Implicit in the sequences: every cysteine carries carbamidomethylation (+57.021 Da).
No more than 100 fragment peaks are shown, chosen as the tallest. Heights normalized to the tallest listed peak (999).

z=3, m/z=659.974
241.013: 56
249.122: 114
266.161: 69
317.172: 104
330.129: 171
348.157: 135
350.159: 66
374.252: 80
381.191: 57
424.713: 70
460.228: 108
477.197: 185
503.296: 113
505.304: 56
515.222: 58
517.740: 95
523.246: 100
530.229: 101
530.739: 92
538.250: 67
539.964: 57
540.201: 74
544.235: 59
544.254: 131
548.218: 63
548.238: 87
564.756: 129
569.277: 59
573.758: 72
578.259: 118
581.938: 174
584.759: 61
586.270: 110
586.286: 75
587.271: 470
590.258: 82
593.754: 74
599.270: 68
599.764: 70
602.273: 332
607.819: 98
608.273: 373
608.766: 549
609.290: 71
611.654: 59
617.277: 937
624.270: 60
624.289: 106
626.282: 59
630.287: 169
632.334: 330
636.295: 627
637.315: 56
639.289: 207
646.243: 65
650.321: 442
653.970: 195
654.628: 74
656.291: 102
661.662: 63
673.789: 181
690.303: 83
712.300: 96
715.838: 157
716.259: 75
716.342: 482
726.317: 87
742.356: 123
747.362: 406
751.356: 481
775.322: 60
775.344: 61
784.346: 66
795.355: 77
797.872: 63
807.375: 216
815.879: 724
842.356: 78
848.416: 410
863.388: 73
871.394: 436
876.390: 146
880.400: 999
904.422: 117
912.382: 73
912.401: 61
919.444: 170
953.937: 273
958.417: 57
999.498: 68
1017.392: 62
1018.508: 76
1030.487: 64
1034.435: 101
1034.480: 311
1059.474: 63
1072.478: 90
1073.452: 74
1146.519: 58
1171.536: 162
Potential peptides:
* AFEEAMKHDATDEEAKR (prob. 0.99)
Formula: C82H128N24O31S
Matched intensity: 53%
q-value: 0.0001
Fragment ions:
ion	m/z
int KH	266.161
int EEA	330.129
b3	348.157
y3	374.252
int KHD	381.191
y7++	424.713
y8++	460.228
b4	477.197
y4	503.296
y9++	517.740
b9++	530.229
y14+++	544.254
b5	548.238
y10++	586.270
y15+++	587.271
y5	632.334
y16+++	636.295
y11++	650.321
parent-H2O+++	653.970
b12++	673.789
y12++	715.838
y13-H2O++	742.356
y6	747.362
y13++	751.356
b7	807.375
y14++	815.879
y7	848.416
y15-H2O++	871.394
y15++	880.400
y8	919.444
y16++	953.937
y9	1034.480
b9	1059.474
y10	1171.536

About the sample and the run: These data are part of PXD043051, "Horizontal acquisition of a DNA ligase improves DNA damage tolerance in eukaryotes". The analysed material came from Adineta vaga. Experimental condition: material: whole animal soluble protein extract. Protein cleavage by trypsin. Instrument used: timsTOF Pro.